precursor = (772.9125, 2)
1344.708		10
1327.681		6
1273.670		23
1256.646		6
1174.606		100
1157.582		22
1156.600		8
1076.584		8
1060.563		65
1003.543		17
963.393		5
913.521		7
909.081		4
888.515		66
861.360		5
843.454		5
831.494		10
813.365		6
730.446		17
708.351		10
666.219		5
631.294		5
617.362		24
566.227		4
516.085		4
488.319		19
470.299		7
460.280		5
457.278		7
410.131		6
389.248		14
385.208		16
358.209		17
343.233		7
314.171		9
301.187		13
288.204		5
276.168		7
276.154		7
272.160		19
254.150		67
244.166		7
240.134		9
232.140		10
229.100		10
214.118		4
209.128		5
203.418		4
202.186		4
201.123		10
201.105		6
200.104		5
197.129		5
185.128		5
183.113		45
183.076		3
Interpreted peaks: y2 +TR 276.168; y3 +I 389.248; y4 +V 488.319; y5 +E 617.362; y6 +I 730.446; y7 +T 831.494; y8 +G 888.515; y9 +D 1003.543; y10 +G 1060.563; y11 +N 1174.606; y12 +V 1273.670; y13 +A 1344.708; b2 +VT 201.123; b3 +A 272.160; y11-NH3 1157.582; y12-NH3 1256.646; y13-NH3 1327.681; b2-H2O 183.113; b3-H2O 254.150; a3 244.166; internal VN 214.118
First choice: VTAVNGDGTIEVITR, good, 90%
Error: -6.6 ppm; Explained intensity: 70%; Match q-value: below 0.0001; Source protein: Uncharacterized protein (CT2069, Q8KAT6); Protein positions: 61-75; Species: Chlorobaculum tepidum; Residues the ladder does not order: V1-T2, T14-R15

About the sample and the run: The sample analysed here came from Chlorobaculum tepidum TLS. Recorded for this sample: material: whole cell lysate; time: 40 hours post incubation. Enzyme: trypsin. Which fragmentation method? HCD.